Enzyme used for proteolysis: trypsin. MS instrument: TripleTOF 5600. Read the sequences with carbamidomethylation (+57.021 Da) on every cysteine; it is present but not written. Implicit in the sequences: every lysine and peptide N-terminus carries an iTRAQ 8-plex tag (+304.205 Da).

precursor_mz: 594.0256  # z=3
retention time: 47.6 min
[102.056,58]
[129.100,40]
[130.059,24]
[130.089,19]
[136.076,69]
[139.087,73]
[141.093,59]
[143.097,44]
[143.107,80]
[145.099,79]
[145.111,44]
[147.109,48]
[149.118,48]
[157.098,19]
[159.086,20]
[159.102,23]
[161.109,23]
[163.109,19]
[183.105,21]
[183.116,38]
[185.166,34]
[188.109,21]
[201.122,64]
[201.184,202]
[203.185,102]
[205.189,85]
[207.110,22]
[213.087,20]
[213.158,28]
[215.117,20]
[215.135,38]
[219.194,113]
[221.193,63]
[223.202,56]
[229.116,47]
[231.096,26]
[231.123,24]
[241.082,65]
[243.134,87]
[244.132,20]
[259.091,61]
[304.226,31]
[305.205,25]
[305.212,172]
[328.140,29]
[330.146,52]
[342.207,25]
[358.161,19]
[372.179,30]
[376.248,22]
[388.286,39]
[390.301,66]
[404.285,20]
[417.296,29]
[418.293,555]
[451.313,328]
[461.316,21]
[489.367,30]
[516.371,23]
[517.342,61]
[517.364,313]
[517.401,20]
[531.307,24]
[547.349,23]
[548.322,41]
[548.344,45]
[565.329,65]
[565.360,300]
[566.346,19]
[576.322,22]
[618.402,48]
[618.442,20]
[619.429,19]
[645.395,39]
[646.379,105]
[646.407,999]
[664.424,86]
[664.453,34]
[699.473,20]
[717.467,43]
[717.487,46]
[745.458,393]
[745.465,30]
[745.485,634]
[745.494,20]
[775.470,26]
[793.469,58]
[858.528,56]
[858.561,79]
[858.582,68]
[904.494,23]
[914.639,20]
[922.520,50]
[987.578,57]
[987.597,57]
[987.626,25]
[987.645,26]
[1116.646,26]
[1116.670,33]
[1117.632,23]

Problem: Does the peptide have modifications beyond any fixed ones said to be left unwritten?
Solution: Modifications to report: none.

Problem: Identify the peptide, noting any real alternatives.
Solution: {"LVEVIEEVNK": "99%"}

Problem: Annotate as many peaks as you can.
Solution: y1+ at 451.313, y2+ at 565.360, y3+ at 664.424, y4+ at 793.469, y5+ at 922.520, b1+ at 418.293, b2+ at 517.364, b3+ at 646.407, b4+ at 745.485, b5+ at 858.561, b6+ at 987.597, b7+ at 1116.646, y2-H2O+ at 547.349, y2-NH3+ at 548.344, y4-H2O+ at 775.470, y5-H2O+ at 904.494, y7-NH3+ at 1117.632, a1+ at 390.301, a2+ at 489.367, a3+ at 618.402, internal-VI-CO at 185.166, internal-VE-CO at 201.122, internal-VI at 213.158, internal-VE at 229.116, internal-EE-CO at 231.096, internal-EE-H2O at 241.082, internal-IE at 243.134, internal-EE at 259.091, internal-EEV at 358.161, internal-IEE at 372.179, immonium E at 102.056, tag ion at 305.212

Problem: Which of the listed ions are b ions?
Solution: b1, b2, b3, b4, b5, b6 and b7.